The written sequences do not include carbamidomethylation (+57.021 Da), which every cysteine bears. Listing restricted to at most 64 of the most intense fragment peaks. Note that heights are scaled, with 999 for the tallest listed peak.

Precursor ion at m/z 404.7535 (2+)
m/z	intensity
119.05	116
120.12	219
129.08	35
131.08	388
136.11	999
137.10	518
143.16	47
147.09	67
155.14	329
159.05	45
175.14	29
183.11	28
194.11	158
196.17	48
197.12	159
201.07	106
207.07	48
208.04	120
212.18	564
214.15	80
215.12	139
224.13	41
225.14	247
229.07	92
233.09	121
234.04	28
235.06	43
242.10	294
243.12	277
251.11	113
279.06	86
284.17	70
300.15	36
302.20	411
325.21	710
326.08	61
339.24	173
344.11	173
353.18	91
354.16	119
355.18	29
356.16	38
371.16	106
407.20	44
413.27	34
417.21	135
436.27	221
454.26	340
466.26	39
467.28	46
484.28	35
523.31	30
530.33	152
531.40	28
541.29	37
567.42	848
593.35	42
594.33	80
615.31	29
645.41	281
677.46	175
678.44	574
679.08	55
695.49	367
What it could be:
#1 LQIELGK[+8.0142] [50%]
#2 LQIEIGK[+8.0142] [50%]
Mass alone cannot separate the I and L versions.
Precursor neutral mass: 807.492 Da
Matched peaks for the first candidate:
119.05	116	n/a
120.12	219	n/a
129.08	35	n/a
131.08	388	n/a
136.11	999	n/a
137.10	518	n/a
143.16	47	n/a
147.09	67	n/a
155.14	329	y(1)
159.05	45	n/a
175.14	29	n/a
183.11	28	n/a
194.11	158	y(2)-H2O
196.17	48	n/a
197.12	159	n/a
201.07	106	n/a
207.07	48	n/a
208.04	120	n/a
212.18	564	y(2)
214.15	80	a(2)
215.12	139	n/a
224.13	41	b(2)-H2O
225.14	247	b(2)-NH3
229.07	92	n/a
233.09	121	n/a
234.04	28	n/a
235.06	43	n/a
242.10	294	b(2)
243.12	277	n/a
251.11	113	n/a
279.06	86	n/a
284.17	70	y(5)++
300.15	36	n/a
302.20	411	n/a
325.21	710	y(3)
326.08	61	n/a
339.24	173	n/a
344.11	173	n/a
353.18	91	n/a
354.16	119	n/a
355.18	29	n/a
356.16	38	n/a
371.16	106	n/a
407.20	44	n/a
413.27	34	n/a
417.21	135	n/a
436.27	221	y(4)-H2O
454.26	340	y(4)
466.26	39	b(4)-H2O
467.28	46	b(4)-NH3
484.28	35	b(4)
523.31	30	n/a
530.33	152	n/a
531.40	28	n/a
541.29	37	n/a
567.42	848	y(5)
593.35	42	n/a
594.33	80	n/a
615.31	29	n/a
645.41	281	n/a
677.46	175	y(6)-H2O
678.44	574	n/a
679.08	55	n/a
695.49	367	y(6)

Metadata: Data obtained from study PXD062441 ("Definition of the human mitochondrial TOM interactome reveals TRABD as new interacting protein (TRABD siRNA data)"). Sample origin: Homo sapiens. Sample details: strain: HEK293 Flp-In T-REx; material: whole cell lysate; medium: SILAC DMEM high glucose with 10% dialyzed FBS; time: 72 h after siRNA transfection; silac mix: TRABD siRNA versus non-targeting siRNA. The protease used was trypsin. The measurements used Orbitrap Ascend as the mass spectrometer and HCD for fragmentation. MS2 resolution: low (0.5 m/z tolerance).